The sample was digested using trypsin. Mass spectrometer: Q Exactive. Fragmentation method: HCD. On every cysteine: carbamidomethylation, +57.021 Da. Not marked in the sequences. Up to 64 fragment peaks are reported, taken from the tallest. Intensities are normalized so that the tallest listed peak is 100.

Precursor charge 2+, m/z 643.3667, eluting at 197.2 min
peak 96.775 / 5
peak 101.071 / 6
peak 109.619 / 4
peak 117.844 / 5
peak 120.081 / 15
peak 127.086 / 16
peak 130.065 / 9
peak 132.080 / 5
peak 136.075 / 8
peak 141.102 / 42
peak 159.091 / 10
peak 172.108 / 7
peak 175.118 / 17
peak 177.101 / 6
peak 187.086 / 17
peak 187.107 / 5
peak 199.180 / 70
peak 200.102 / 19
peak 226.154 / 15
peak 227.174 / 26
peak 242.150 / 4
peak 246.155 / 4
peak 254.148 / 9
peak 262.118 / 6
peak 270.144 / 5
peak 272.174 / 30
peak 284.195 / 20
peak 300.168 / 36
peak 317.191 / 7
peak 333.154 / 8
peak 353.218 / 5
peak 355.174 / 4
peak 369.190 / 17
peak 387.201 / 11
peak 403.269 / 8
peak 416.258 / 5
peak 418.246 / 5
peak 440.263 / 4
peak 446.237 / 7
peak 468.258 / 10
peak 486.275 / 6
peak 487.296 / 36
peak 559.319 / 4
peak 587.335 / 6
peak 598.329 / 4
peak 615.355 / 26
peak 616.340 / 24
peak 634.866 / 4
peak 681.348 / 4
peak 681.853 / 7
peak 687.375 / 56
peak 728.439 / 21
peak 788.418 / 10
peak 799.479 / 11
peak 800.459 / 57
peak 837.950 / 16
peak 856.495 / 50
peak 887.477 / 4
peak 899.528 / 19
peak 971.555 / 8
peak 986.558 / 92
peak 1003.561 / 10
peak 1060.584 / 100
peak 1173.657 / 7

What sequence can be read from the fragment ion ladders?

For precursor m/z 643.3667 and charge 2+: neutral mass 1284.719 Da.

y series, C-terminal end first, starting from the mass of water plus a proton (19.018):
y1 175.118: +156.100 = R
y3 416.258: +241.140 = a gap that may be L/I + Q (this step gives no order)
y4 487.296: +71.038 = A
y5 616.340: +129.044 = E
y6 687.375: +71.035 = A
y7 800.459: +113.084 = L/I
y8 899.528: +99.069 = V
y9 986.558: +87.030 = S
From the last y ion to the intact peptide (MH+): 299.17 = a gap that may be L/I + W (this step gives no order)

With a proton (1.007) as the starting point, the b ladder from the N-terminus reads:
b2 300.168: +299.161 = a gap that may be L/I + W (this step gives no order)
b3 387.201: +87.033 = S

Partial sequence: [299.161 Da]SVLAEA[241.140 Da]R. Read L as L or I.

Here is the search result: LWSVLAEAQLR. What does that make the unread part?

LW accounts for the 299.161 gap (calc. 299.163).
QL accounts for the 241.140 gap (calc. 241.143).
The peptide's calculated mass is 1284.719 Da.

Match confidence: almost certain
Labelled peaks: 175.12 [y1], 416.26 [y3], 487.30 [y4], 616.34 [y5], 687.38 [y6], 800.46 [y7], 899.53 [y8], 986.56 [y9], 300.17 [b2], 387.20 [b3], 598.33 [y5-H2O], 369.19 [b3-H2O], 468.26 [b4-H2O], 272.17 [a2], 284.20 [int. VLA], 101.07 [Imm-Q], 159.09 [Imm-W]